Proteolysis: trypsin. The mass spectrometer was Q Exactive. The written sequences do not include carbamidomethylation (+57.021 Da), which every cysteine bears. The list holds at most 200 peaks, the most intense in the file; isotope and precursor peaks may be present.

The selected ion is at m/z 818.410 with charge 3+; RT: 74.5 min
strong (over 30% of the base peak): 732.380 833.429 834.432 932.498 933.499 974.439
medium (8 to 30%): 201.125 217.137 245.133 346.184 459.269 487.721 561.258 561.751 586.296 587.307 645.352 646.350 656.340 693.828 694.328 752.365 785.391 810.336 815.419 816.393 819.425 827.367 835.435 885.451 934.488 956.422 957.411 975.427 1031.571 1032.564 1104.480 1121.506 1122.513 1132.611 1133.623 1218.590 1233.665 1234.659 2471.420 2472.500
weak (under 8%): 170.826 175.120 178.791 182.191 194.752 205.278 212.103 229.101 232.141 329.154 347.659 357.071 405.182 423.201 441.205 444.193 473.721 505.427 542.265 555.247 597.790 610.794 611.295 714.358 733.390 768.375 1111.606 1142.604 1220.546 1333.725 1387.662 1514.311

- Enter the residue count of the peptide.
  Length: 23 residues.

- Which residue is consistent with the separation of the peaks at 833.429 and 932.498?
  Observed 99.069, residue mass 99.068, matched to valine (V).

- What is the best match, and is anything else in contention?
  AGPNTNGSQFFVTTVVTSWLNGR
Estimated confidence: near certain

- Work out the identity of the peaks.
  175.120 is y1 | 232.141 is y2 | 346.184 is y3 | 459.269 is y4 | 645.352 is y5 | 732.380 is y6 | 833.429 is y7 | 932.498 is y8 | 1031.571 is y9 | 1132.611 is y10 | 1233.665 is y11 | 441.205 is b5 | 555.247 is b6 | 827.367 is b9 | 974.439 is b10 | 1121.506 is b11 | 329.154 is y3-NH3 | 815.419 is y7-H2O | 816.393 is y7-NH3 | 423.201 is b5-H2O | 810.336 is b9-NH3 | 956.422 is b10-H2O | 957.411 is b10-NH3 | 1104.480 is b11-NH3 | 201.125 is internal-VT | 212.103 is internal-PN | 646.350 is y5 iso1 | 733.390 is y6 iso1 | 834.432 is y7 iso1 | 835.435 is y7 iso2 | 933.499 is y8 iso1 | 1122.513 is b11 iso1 | 1133.623 is y10 iso1 | 1234.659 is y11 iso1

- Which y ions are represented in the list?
  y1, y2, y3, y4, y5, y6, y7, y8, y9, y10 and y11.

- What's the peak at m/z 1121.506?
  Peak at m/z 1121.506, assigned b11: the first 11 residues (AGPNTNGSQFF), charge 1+.

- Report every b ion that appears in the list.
  b5, b6, b9, b10 and b11.